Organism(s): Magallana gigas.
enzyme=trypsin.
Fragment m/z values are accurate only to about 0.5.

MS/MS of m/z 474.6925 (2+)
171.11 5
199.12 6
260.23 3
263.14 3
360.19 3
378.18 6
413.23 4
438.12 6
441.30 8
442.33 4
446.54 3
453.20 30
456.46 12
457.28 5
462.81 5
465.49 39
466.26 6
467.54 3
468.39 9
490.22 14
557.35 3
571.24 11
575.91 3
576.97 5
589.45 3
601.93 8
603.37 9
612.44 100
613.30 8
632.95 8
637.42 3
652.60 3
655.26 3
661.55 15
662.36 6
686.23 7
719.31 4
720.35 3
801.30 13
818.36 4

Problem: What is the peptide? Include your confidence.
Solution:
* QLEAEDDE | 0.98

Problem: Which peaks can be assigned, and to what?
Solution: 263.14: y2 | 360.19: y3-18 | 378.18: y3 | 465.49: p-18(2+) | 571.24: b5 | 686.23: b6 | 801.30: b7

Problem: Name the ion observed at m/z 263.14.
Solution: The signal at m/z 263.14 is annotated y2: the last 2 residues (DE), charge 1+.

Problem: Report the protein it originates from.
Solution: Large ribosomal subunit protein uL18 (CGI_10027192, K1RPF7), residues 501 to 508; the same sequence is also encoded elsewhere (other genes: 5).

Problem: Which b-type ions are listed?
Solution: b5, b6 and b7.